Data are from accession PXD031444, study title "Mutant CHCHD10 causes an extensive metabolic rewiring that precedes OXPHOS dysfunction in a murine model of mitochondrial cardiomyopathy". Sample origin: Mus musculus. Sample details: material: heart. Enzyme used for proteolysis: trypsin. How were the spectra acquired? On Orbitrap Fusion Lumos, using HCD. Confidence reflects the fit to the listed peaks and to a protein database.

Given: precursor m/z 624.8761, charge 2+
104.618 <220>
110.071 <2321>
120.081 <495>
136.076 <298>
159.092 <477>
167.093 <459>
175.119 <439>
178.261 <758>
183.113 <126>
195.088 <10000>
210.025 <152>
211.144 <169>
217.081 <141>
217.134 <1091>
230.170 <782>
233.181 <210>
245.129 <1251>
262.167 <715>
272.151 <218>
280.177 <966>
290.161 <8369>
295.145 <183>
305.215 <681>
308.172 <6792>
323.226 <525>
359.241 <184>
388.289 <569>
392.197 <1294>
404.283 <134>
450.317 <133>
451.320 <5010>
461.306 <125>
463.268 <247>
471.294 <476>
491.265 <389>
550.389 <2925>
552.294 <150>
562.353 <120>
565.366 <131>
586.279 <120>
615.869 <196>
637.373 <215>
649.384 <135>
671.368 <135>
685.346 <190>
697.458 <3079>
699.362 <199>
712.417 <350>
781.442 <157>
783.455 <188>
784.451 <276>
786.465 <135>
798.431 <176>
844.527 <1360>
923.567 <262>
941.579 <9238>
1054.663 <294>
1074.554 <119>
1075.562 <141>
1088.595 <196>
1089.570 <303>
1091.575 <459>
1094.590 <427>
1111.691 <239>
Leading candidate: HGIPFFVK[TMTpro]
Confidence: very high
PTMs: a TMTpro tag on K8
Elemental formula: C56[13C]7H94N12[15N]2O12
Matched intensity: 85%
Annotated peaks:
110.071	imm(H)
120.081	imm(F)
167.093	a(2)
195.088	b(2)
211.144	IP internal
217.134	PF-CO internal
245.129	PF internal
280.177	a(3)
290.161	b(3)-H2O
295.145	FF internal
305.215	tag ion
308.172	b(3)
392.197	PFF internal
451.320	y(1)
471.294	y(5)++
491.265	PFFV internal
550.389	y(2)
552.294	b(5)
615.869	prec-H2O++
671.368	a(6)
697.458	y(3)
699.362	b(6)
798.431	b(7)
844.527	y(4)
941.579	y(5)
1054.663	y(6)
1111.691	y(7)